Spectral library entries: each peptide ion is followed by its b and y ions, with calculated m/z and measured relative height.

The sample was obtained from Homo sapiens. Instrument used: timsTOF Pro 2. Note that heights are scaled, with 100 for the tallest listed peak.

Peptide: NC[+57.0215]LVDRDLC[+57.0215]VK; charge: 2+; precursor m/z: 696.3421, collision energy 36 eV
246.181 28 [y2]
275.081 100 [b2]
388.165 39 [b3]
406.212 51 [y3]
487.233 20 [b4]
519.296 23 [y4]
634.323 17 [y5]
758.361 6 [b6]
790.424 47 [y6]
873.388 25 [b7]
905.451 6 [y7]
986.472 6 [b8]
1004.519 33 [y8]
1117.603 6 [y9]
1146.503 42 [b9]
1245.571 13 [b10]

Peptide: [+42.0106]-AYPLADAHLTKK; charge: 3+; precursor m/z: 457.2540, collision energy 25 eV
275.208 56 [y2]
376.255 33 [y3]
406.735 94 [y7(2+)]
489.340 42 [y4]
498.795 43 [y9(2+)]
547.322 100 [y10(2+)]
626.398 35 [y5]
697.436 30 [y6]
812.462 35 [y7]
883.500 30 [y8]
996.584 14 [y9]
1093.636 33 [y10]

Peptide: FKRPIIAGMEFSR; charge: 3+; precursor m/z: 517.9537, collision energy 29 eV
321.708 17 [b5(2+)]
409.219 100 [y3]
413.769 25 [b7(2+)]
432.272 52 [b3]
442.279 62 [b8(2+)]
538.262 58 [y4]
560.795 8 [y10(2+)]
638.845 24 [y11(2+)]
642.409 30 [b5]
669.302 27 [y5]
702.893 30 [y12(2+)]
726.324 55 [y6]
755.493 24 [b6]
797.361 34 [y7]
826.530 30 [b7]
883.551 30 [b8]
910.445 53 [y8]
1120.582 8 [y10]